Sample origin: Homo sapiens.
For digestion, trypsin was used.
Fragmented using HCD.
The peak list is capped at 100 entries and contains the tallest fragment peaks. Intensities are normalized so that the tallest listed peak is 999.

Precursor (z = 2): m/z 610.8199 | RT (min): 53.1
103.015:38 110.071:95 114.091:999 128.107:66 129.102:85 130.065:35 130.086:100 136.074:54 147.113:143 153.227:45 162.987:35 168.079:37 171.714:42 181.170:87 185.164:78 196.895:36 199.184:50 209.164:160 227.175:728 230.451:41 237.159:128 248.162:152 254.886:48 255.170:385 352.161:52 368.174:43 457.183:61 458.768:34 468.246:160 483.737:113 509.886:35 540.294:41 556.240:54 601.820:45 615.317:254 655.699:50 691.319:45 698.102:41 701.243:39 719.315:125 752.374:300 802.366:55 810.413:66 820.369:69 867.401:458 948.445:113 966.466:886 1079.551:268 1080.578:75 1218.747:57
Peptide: [Acetyl]-VLVDHFGYTK [99%]
PTMs: acetylation on the N-terminus
Molecular formula: C58H85N13O16
Backbone bonds with an ion: 9 of 9
Species: Homo sapiens
Observed mass: 1219.625 Da
Order taken from the database: none
Fragment assignments:
H immonium: 110.071
a1: 114.091
y1-18: 129.102
y1-17: 130.086
Y immonium: 136.074
y1: 147.113
a2: 227.175
b2-18: 237.159
y2: 248.162
b2: 255.170
internal-VDH: 352.161
y6-17^2: 368.174
internal-DHFG: 457.183
y4: 468.246
y8^2: 483.737
precursor-18^2: 601.820
y5: 615.317
y6: 752.374
b7: 810.413
y7: 867.401
y8: 966.466
y9: 1079.551